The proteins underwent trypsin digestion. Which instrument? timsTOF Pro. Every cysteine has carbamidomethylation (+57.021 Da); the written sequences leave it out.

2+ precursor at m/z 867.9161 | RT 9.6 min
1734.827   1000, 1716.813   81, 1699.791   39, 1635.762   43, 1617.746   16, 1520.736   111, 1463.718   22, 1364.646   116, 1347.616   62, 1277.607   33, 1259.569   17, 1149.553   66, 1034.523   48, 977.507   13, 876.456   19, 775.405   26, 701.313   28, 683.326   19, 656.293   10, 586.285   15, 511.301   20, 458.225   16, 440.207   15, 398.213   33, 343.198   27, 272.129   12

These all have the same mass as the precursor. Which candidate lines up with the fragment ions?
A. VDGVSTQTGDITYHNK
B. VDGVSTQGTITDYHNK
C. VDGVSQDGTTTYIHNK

C.

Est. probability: 99%
Fragment ions: 398.213 = y3; 511.301 = y4; 775.405 = y6; 876.456 = y7; 977.507 = y8; 1034.523 = y9; 1149.553 = y10; 1277.607 = y11; 1364.646 = y12; 1463.718 = y13; 1520.736 = y14; 1635.762 = y15; 272.129 = b3; 458.225 = b5; 586.285 = b6; 701.313 = b7; 1347.616 = y12-NH3; 1617.746 = y15-H2O; 440.207 = b5-H2O; 1734.827 = precursor